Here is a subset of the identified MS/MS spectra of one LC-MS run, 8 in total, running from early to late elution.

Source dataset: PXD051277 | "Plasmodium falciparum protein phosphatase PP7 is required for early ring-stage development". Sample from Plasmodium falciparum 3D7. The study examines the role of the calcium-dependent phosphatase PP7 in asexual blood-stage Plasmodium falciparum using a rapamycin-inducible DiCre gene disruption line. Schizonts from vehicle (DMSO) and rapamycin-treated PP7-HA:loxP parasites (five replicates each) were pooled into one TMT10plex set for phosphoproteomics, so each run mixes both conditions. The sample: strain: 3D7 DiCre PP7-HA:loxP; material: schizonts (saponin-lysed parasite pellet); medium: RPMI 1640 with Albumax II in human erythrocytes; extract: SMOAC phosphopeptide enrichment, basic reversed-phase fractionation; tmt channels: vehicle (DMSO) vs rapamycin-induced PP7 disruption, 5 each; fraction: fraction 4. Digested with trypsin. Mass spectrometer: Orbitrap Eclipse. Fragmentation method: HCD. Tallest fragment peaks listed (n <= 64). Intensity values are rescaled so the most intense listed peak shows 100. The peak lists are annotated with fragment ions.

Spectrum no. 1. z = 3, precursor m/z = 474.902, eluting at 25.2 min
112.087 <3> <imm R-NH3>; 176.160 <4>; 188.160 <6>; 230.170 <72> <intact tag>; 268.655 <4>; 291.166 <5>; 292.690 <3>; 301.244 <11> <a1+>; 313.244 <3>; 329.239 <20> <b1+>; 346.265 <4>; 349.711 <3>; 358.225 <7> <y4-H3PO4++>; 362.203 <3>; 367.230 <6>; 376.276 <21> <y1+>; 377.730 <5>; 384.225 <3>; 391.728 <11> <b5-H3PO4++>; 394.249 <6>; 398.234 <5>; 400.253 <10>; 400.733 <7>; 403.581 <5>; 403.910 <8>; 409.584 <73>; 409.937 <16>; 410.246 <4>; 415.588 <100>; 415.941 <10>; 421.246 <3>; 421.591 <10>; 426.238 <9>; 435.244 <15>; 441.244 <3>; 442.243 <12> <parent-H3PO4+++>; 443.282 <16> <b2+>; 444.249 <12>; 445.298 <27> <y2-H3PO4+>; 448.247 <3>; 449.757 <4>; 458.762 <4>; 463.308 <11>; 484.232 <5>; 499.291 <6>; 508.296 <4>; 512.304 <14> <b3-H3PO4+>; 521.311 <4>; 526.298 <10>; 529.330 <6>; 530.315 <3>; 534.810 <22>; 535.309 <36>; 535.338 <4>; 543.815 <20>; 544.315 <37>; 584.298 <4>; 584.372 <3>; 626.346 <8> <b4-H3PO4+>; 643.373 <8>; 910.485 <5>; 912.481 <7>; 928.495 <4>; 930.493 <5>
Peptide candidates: {"[TMT6plex]-VNS[Phospho]NRS[Phospho]K[TMT6plex]": "99%"}
Elemental formula: C47[13C]8H99N15[15N]2O22P2
Cleavages seen: 3 of 6
Protein: Pantothenate transporter (PF3D7_0206200, O96156)

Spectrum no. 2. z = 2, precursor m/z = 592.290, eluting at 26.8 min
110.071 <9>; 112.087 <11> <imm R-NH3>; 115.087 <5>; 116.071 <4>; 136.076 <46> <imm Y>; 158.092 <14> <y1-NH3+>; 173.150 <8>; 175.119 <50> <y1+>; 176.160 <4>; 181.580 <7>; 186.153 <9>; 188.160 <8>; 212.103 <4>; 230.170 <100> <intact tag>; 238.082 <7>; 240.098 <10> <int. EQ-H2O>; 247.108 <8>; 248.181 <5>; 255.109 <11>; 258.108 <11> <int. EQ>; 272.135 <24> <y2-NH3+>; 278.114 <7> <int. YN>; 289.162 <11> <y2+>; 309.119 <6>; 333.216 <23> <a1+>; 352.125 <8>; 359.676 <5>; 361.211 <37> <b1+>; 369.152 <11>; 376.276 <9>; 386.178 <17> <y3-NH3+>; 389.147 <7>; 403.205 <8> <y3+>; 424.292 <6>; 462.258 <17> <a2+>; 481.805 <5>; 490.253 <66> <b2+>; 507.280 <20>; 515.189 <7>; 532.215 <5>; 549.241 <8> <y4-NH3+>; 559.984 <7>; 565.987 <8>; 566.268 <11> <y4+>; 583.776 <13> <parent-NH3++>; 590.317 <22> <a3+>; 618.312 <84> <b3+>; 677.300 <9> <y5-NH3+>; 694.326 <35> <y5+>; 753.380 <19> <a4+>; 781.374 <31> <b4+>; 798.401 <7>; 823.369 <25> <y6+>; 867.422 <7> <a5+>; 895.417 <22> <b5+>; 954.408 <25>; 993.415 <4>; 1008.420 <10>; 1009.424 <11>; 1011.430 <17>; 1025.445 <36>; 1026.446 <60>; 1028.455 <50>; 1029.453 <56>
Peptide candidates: {"[TMT6plex]-MEQYNNR": "99%"}
Elemental formula: C46[13C]4H79N14[15N]O16S
Cleavages seen: 6 of 6
Protein: Erythrocyte binding antigen-181 (PF3D7_0102500, Q8I2B4)

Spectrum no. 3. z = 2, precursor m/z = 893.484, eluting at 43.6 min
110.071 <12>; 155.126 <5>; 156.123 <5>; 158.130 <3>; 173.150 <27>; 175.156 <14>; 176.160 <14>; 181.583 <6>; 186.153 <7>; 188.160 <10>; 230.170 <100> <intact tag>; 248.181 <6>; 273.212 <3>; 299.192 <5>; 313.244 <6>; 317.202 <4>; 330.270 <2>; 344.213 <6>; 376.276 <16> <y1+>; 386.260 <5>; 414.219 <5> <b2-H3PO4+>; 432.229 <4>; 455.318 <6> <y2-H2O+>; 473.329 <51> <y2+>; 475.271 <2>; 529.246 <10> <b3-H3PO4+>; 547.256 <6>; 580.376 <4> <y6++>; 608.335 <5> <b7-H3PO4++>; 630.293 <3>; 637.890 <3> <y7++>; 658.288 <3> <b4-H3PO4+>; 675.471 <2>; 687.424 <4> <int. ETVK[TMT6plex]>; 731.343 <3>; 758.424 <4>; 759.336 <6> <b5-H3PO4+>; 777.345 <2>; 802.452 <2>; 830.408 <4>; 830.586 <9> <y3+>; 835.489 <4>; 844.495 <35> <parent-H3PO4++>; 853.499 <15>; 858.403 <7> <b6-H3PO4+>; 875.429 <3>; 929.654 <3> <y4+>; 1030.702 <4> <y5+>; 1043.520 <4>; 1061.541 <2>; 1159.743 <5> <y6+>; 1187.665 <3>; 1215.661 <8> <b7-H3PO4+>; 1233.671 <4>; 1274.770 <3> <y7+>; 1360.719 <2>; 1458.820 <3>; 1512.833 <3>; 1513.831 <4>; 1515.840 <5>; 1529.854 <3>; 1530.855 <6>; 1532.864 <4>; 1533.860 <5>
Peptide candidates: {"[TMT6plex]-S[Phospho]DDETVK[TMT6plex]PK[TMT6plex]": "99%"}
Elemental formula: C66[13C]12H132N14[15N]3O27P
Cleavages seen: 7 of 8
Protein: Serine/arginine-rich splicing factor 4 (PF3D7_1022400, Q8IJI0)

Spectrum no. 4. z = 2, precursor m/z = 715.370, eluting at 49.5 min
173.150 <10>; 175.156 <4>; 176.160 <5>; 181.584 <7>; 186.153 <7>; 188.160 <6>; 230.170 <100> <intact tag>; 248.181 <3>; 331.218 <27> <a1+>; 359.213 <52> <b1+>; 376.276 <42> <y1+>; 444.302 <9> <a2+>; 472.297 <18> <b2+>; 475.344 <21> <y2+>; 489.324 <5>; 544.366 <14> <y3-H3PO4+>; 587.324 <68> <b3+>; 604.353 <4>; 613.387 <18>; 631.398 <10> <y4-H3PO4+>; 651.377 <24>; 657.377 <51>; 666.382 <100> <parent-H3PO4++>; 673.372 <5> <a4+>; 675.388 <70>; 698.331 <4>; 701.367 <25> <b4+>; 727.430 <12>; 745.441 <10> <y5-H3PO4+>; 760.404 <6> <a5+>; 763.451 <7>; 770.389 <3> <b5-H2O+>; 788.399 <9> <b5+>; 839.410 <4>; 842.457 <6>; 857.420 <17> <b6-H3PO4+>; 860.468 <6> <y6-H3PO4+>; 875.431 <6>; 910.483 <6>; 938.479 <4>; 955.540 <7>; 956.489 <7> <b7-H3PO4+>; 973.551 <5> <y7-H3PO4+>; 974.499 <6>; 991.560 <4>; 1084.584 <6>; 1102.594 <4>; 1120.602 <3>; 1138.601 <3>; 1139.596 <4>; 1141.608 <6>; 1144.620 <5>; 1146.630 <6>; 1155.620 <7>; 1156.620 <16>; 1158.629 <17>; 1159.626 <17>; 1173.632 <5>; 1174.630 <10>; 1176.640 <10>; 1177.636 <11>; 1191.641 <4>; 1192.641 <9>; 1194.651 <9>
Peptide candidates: {"[TMT6plex]-ELDNSS[Phospho]VK[TMT6plex]": "99%"}
Elemental formula: C52[13C]8H103N12[15N]2O23P
Cleavages seen: 7 of 7
Protein: Mediator of RNA polymerase II transcription subunit 17, putative (PF3D7_0520200, Q8I3Q8)

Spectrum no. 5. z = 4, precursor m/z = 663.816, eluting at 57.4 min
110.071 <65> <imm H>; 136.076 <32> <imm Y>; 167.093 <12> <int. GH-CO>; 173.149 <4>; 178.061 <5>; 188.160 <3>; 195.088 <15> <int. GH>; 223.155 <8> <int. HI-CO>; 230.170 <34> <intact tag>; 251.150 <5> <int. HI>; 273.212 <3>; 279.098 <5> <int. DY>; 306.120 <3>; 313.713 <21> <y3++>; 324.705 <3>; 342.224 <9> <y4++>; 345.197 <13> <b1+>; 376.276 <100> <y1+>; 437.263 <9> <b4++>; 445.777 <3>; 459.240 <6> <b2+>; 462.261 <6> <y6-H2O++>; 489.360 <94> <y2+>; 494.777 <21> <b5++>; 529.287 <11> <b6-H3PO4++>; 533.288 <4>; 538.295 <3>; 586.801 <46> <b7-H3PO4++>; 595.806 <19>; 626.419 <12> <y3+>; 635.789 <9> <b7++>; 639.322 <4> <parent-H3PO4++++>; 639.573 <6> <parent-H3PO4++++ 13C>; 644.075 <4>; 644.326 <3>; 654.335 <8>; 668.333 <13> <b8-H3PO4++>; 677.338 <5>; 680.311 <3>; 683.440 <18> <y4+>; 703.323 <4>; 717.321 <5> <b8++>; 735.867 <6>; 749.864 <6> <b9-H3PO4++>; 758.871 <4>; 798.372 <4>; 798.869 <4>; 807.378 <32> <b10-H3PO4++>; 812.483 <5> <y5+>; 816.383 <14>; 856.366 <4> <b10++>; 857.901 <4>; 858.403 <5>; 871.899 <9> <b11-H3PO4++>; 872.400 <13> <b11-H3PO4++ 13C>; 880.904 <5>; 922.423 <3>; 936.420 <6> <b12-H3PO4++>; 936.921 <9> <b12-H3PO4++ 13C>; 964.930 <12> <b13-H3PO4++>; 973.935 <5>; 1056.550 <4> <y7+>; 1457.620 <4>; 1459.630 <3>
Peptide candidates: {"[TMT6plex]-DNGK[TMT6plex]DS[Phospho]DYYDEEGHIK[TMT6plex]": "99%"}
Elemental formula: C103[13C]12H174N24[15N]3O42P
Cleavages seen: 13 of 15
Protein: Histone deacetylase complex subunit SAP18, putative (PF3D7_0711400, Q8IBX6)

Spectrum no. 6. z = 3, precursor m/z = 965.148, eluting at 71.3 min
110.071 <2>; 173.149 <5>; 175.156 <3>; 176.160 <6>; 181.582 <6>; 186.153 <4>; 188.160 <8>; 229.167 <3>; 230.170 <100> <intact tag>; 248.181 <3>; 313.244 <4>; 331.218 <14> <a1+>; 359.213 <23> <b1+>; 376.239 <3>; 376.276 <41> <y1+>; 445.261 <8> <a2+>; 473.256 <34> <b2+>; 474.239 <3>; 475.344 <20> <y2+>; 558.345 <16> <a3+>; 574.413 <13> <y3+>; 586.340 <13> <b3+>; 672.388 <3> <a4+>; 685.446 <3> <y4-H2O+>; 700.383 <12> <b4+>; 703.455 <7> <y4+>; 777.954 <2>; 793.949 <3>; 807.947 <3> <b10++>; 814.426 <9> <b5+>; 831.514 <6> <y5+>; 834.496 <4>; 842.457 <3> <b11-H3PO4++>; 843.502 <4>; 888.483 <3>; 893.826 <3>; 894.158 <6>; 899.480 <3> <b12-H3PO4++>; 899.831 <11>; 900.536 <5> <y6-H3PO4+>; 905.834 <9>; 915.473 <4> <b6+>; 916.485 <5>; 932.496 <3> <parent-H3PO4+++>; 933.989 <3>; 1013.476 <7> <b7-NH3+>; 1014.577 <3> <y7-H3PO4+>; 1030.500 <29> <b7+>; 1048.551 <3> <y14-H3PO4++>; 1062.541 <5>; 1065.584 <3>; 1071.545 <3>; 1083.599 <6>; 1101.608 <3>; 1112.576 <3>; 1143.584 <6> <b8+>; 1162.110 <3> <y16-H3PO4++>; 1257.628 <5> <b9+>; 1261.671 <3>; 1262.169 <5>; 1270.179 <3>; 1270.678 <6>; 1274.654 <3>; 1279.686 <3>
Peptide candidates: {"[TMT6plex]-ENINNTDINK[TMT6plex]S[Phospho]NS[Phospho]QEVVK[TMT6plex]": "99%"}
Elemental formula: C107[13C]12H202N29[15N]3O46P2
Cleavages seen: 15 of 17
Protein: Probable cytosolic iron-sulfur protein assembly protein CIAO1 homolog (PF3D7_1209400, Q8I5V5)

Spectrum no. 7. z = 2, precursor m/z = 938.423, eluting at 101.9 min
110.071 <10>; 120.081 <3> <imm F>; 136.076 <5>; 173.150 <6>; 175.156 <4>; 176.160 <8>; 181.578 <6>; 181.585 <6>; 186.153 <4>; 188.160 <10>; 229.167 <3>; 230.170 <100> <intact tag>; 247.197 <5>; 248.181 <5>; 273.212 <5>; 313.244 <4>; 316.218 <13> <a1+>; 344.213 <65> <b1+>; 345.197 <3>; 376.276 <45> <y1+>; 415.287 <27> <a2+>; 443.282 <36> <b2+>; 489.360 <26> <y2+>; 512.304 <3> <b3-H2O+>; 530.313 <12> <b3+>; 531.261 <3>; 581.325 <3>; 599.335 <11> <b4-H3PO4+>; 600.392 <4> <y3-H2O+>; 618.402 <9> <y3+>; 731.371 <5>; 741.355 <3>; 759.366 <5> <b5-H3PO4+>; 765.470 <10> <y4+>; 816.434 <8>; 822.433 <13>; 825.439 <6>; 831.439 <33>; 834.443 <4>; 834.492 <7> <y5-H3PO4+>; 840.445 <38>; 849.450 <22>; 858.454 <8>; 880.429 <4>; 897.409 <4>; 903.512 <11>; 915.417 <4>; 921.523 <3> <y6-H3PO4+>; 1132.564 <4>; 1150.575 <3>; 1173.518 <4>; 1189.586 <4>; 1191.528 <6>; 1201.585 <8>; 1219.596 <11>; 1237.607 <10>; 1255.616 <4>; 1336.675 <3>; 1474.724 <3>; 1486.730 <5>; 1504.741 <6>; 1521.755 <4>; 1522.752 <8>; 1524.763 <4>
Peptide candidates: {"[TMT6plex]-NVSS[Phospho]C[Carbamidomethyl]SS[Phospho]FELK[TMT6plex]": "85%", "[TMT6plex]-NVSS[Phospho]C[Carbamidomethyl]S[Phospho]SFELK[TMT6plex]": "10%"}
Elemental formula: C68[13C]8H126N16[15N]2O30P2S
Cleavages seen: 7 of 10
Protein: Oocyst rupture protein 2, putative (PF3D7_1439500, Q8IL74)

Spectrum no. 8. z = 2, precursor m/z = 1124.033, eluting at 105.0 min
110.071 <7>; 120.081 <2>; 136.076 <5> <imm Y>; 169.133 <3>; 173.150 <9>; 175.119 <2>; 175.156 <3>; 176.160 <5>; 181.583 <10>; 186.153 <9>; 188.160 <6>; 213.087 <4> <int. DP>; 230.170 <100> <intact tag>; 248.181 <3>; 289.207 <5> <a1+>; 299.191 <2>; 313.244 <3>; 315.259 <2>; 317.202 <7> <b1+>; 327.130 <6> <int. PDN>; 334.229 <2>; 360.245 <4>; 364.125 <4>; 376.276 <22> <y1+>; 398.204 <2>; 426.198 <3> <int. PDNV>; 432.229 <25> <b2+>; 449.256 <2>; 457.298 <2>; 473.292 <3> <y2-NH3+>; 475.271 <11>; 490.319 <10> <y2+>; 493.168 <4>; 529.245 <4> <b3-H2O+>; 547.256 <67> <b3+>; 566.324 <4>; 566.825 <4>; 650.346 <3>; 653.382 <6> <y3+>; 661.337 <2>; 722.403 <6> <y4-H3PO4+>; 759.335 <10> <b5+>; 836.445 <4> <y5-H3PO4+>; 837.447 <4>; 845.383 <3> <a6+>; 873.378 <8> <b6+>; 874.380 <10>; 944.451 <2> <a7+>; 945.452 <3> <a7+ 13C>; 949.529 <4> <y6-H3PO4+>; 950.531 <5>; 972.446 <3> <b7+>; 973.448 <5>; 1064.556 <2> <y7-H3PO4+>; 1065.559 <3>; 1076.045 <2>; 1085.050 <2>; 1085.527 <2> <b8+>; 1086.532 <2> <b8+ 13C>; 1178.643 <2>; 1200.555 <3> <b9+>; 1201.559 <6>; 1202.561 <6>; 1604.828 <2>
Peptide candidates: {"[TMT6plex]-SDDPDNVLDLNS[Phospho]YNK[TMT6plex]": "99%"}
Elemental formula: C87[13C]8H150N21[15N]2O37P
Cleavages seen: 11 of 14
Protein: NE-rich protein (PF3D7_0723800, Q8IBL5)